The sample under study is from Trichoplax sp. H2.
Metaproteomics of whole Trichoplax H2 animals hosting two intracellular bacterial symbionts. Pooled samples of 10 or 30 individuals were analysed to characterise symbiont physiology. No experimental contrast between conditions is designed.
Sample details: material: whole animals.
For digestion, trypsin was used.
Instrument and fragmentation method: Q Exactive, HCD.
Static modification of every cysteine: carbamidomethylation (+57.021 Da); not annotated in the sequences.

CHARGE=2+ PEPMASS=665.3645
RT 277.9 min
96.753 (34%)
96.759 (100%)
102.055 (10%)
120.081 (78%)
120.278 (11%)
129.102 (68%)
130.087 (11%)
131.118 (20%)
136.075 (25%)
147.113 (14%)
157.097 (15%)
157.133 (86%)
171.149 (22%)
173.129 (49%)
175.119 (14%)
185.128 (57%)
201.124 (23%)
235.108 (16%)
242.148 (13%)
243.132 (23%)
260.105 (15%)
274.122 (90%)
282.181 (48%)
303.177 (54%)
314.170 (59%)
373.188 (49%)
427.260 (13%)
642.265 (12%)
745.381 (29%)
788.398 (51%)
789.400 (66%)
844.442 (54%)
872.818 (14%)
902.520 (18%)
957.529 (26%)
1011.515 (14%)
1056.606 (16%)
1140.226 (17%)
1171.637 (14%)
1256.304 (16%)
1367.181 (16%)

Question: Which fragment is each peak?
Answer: b2 274.12 | int. VDV 314.17 | y7 844.44 | y2 303.18 | b3 373.19 | y6 745.38 | y8 957.53 | y9 1056.61 | y1 175.12

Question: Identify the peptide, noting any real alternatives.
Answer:
1. LCVIVDVIDQR (prob. 99%)

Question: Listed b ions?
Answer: b2 and b3.

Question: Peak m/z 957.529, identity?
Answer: Identity of m/z 957.529: y8 - the last 8 residues (IVDVIDQR), charge 1+.

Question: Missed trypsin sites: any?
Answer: Zero missed sites.